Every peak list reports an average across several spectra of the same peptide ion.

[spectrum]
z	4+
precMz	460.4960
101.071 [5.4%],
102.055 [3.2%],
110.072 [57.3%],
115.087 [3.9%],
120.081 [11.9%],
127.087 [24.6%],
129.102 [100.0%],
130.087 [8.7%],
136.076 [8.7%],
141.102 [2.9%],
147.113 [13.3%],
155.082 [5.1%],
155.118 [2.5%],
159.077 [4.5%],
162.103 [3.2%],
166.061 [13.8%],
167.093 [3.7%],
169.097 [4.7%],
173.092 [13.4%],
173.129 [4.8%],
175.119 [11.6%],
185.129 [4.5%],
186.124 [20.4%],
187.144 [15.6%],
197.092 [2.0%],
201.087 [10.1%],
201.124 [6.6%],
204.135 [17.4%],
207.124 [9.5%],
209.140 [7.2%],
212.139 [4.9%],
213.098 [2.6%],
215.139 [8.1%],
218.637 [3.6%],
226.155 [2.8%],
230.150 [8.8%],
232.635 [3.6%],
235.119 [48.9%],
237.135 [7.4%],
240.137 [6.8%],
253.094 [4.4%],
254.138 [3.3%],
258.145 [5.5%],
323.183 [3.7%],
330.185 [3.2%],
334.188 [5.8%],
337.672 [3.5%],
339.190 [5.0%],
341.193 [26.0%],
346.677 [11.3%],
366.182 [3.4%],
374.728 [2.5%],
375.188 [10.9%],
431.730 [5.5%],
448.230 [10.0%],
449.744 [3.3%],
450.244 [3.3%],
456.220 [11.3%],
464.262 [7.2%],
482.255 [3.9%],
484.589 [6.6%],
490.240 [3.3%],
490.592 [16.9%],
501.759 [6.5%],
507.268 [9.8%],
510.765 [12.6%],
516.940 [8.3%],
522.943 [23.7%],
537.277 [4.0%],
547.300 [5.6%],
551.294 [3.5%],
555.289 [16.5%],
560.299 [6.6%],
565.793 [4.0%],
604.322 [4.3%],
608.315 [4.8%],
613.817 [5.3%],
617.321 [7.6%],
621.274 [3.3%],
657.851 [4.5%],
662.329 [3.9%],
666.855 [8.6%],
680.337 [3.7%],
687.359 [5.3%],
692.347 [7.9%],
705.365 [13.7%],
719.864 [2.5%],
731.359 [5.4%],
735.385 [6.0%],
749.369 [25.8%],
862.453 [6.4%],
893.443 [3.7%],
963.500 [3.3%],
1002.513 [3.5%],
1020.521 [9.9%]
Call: [Carbamyl]-TKPHVNVGTIGHVDHGK
P(correct): 0.50
Alternatives: TK[Carbamyl]PHVNVGTIGHVDHGK 0.50
Assigned peaks, assuming the first: {"110.07": "imm(H)", "129.10": "y1-H2O", "130.09": "y1-NH3", "147.11": "y1", "159.08": "int(GT)", "186.12": "y2-H2O", "187.14": "int(TI-CO)", "204.14": "y2", "207.12": "int(PH-CO)", "209.14": "int(HV-CO)", "215.14": "int(TI)", "226.16": "int(KP)", "235.12": "int(PH)", "237.14": "int(HV)", "240.14": "int(VGT-H2O)", "253.09": "int(DH)", "254.14": "b4(2+)", "258.15": "int(VGT)", "323.18": "y3-H2O", "334.19": "int(PHV)", "337.67": "y6-H2O(2+)", "341.19": "y3", "346.68": "y6(2+)", "366.18": "y7-H2O(2+)", "375.19": "y7(2+)", "431.73": "y8(2+)", "448.23": "int(PHVN)", "450.24": "int(HVNV)", "456.22": "y4", "482.26": "y9(2+)", "490.24": "b4-NH3", "490.59": "y14(3+)", "501.76": "y10-H2O(2+)", "507.27": "b4", "510.77": "y10(2+)", "522.94": "y15(3+)", "537.28": "y5-H2O", "547.30": "int(PHVNV)", "551.29": "y11-H2O(2+)", "555.29": "y5", "560.30": "y11(2+)", "604.32": "int(PHVNVG)", "608.32": "y12-H2O(2+)", "617.32": "y12(2+)", "657.85": "y13-H2O(2+)", "666.86": "y13(2+)", "692.35": "y6", "731.36": "y7-H2O", "735.39": "y14(2+)", "749.37": "y7", "862.45": "y8", "963.50": "y9", "1002.51": "y10-H2O", "1020.52": "y10"}

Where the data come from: organism=Escherichia coli. Fragmentation mode: HCD.